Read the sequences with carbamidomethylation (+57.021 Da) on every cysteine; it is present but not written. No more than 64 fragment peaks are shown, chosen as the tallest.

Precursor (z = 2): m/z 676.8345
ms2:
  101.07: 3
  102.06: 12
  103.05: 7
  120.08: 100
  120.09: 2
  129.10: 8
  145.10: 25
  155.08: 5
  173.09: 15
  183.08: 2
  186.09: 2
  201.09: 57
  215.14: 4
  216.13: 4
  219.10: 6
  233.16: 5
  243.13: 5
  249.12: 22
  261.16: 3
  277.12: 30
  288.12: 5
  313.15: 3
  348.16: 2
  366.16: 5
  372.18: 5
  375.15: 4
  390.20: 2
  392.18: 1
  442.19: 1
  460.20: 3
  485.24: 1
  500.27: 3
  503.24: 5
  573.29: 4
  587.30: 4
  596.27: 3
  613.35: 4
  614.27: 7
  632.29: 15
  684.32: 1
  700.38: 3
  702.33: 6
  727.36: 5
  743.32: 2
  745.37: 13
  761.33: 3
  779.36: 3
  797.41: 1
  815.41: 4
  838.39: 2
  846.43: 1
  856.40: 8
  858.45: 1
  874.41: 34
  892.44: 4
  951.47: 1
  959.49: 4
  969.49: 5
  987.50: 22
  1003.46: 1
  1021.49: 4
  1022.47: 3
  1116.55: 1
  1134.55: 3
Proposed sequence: TADSKEIEIFEA
Posterior probability: 0.99
PTMs: none; Chemical formula: C59H93N13O23; Calculated mass: 1351.6507 Da; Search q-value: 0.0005; Protein: Large ribosomal subunit protein uL23 (rplW, P42924); Location: 84-95; Species: Bacillus subtilis; Residues whose order the peaks leave open: T1-A2, E11-A12
Peak assignments:
219.10	y2
366.16	y3
173.09	b2
288.12	b3
375.15	b4
503.24	b5
632.29	b6
745.37	b7
874.41	b8
987.50	b9
201.09	y2-H2O
348.16	y3-H2O
155.08	b2-H2O
614.27	b6-H2O
727.36	b7-H2O
856.40	b8-H2O
969.49	b9-H2O
1116.55	b10-H2O
145.10	a2
215.14	EI-CO internal
216.13	SK internal
233.16	IF-CO internal
243.13	EI internal
249.12	FE-CO internal
261.16	IF internal
277.12	FE internal
372.18	EIE internal
390.20	EIF internal
460.20	DSKE internal
500.27	KEIE internal
102.06	imm(E)
120.08	imm(F)

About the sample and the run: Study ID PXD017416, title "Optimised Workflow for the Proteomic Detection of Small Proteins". Sample origin: Bacillus subtilis subsp. subtilis str. 168. Sample conditions: strain: 168 trp+; material: cells (intracellular proteins); extract: Lys-C digest; method: Q Exactive, HCD. Fragmentation was done with HCD.